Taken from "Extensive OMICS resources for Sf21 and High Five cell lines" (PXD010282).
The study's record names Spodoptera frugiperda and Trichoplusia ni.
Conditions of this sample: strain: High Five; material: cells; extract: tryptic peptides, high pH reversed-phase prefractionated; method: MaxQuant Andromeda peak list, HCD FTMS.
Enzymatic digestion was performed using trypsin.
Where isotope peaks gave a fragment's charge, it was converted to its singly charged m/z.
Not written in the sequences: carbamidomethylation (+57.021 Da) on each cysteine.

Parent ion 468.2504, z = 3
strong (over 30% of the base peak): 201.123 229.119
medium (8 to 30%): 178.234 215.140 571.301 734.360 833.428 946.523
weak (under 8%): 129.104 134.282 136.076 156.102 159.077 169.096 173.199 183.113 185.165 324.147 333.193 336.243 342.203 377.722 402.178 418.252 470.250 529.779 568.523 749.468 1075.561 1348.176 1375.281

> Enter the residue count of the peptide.
11 amino acid residues.

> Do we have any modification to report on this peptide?
No, nothing to report.

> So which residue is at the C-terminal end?
Lysine (K).

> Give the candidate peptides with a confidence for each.
1. DLVELVYTHWK, 99%

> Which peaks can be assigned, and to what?
333.193 is y2, 470.250 is y3, 571.301 is y4, 734.360 is y5, 833.428 is y6, 946.523 is y7, 1075.561 is y8, 229.119 is b2, 129.104 is y1-H2O, 529.779 is y8-NH3++, 201.123 is a2, 324.147 is internal HW, 342.203 is internal LVE, 402.178 is internal YTH, 136.076 is immonium Y

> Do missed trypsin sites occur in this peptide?
There are none.

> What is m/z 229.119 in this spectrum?
Identity of m/z 229.119: b2 - the first 2 residues (DL), charge 1+.

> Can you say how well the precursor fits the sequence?
The error is +0.1 ppm, given a calculated m/z of 468.2504.

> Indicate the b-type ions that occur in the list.
b2.